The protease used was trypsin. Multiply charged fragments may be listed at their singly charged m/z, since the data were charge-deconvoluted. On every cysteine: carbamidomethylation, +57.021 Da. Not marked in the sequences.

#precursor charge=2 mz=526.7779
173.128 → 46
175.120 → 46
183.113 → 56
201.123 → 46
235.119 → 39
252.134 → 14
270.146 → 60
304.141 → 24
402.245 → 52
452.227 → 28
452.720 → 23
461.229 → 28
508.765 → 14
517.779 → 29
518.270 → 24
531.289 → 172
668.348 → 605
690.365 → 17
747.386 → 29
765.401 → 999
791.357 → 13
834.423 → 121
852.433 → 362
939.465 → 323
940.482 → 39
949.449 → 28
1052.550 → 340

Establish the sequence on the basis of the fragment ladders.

With a charge of 2+, the precursor at m/z 526.7779 amounts to 1051.541 Da as a neutral molecule.

y series read C-terminus first; origin at water plus a proton (19.018):
y1 175.120: +156.102 = R
y3 402.245: +227.125 = a mass that would fit A + R, or L/I + N, or Q + V
y4 531.289: +129.044 = E
y5 668.348: +137.059 = H
y6 765.401: +97.053 = P
y7 852.433: +87.032 = S
y8 939.465: +87.032 = S
From the last y ion up to MH+: 113.08 = L/I

These steps get as far as LSSPHE(227.125 Da)R, leaving the gaps open. Any L could be I.

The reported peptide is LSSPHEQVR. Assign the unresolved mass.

227.125 = QV (calculated 227.127)
Its calculated mass is 1051.541 Da, and the precursor gives 1051.541.

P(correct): 99%
Explained peaks: a2 173.128, y1 175.120, b2-18 183.113, b2 201.123, internal PH 235.119, b3-18 270.146, y3 402.245, y8-18(2+) 461.229, precursor-17(2+) 518.270, y4 531.289, y5 668.348, y6-18 747.386, y6 765.401, y7-18 834.423, y7 852.433, y8 939.465, precursor 1052.550